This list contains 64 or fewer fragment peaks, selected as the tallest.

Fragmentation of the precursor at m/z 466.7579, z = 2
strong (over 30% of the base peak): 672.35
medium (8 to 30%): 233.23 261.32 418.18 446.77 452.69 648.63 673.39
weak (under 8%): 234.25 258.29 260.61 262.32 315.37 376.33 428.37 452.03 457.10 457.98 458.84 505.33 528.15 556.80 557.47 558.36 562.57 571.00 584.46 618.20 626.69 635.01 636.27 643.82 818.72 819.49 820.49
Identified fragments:
mz,ion
315.37,y3 +PAK
428.37,y4 +L
557.47,y5 +E
672.35,y6 +D
819.49,y7 +F
261.32,b2 +LF
376.33,b3 +D
505.33,b4 +E
233.23,a2
457.98,parent-H2O^2
558.36,y5 isotope
673.39,y6 isotope
820.49,y7 isotope
Match: LFDELPAK
Chance of being right: 99%
Molecular formula: C44H69N9O13
Mass error: -0.3 ppm
Matched intensity: 67%

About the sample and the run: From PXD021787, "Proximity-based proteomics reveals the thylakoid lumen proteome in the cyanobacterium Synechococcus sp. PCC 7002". Organisms in this study: Synechococcus sp. and Picosynechococcus sp. PCC 7002. Conditions of this sample: strain: PCC 7002; material: cells; medium: A+ medium, 37 °C, continuous light; treatment: biotin-phenol 2.5 mM 30 min then H2O2 10 mM 1 min (APEX2 labelling); extract: streptavidin enrichment of biotinylated proteins, on-bead trypsin digest. For digestion, trypsin was used. Instrument for these spectra: Q Exactive HF-X. Fragment masses are of low resolution, good to about 0.5 m/z.